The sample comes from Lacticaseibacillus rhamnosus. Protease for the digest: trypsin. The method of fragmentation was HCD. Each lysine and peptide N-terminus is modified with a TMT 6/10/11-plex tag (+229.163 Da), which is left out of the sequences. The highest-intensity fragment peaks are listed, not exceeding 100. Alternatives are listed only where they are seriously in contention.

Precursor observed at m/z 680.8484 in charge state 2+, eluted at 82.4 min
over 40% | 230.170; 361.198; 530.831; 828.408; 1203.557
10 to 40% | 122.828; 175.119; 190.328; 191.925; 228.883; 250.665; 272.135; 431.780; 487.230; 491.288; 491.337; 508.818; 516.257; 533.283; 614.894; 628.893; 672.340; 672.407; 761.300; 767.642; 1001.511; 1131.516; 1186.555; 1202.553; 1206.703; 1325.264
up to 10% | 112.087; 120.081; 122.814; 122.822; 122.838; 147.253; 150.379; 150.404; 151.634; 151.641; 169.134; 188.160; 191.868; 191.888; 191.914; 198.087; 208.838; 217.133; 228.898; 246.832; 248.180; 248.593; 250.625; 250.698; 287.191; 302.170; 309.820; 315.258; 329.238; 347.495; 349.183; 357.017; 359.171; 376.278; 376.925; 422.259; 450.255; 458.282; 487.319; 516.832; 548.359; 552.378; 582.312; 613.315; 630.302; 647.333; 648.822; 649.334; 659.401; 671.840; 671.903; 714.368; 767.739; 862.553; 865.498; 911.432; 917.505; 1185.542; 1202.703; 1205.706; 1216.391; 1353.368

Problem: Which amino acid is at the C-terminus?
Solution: R = arginine.

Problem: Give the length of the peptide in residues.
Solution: 9 residues long.

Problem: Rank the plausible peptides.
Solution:
  GYYTNPFNR [99%]

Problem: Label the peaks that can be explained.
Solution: y1 175.119, y4 533.283, y5 647.333, y7 911.432, b1 287.191, b2 450.255, b3 613.315, b4 714.368, b5 828.408, b8 1186.555, y2-NH3 272.135, y4-NH3 516.257, y5-NH3 630.302, a2 422.259, precursor-H2O²⁺ 671.840, precursor-NH3²⁺ 672.340, NPF internal 359.171, immonium R-NH3 112.087, immonium F 120.081, tag ion 230.170

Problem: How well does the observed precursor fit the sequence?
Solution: Compared with the calculated m/z (680.8460), the error amounts to +3.5 ppm.

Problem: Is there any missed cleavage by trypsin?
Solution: Missed sites: 0.

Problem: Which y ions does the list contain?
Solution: y1, y4, y5 and y7.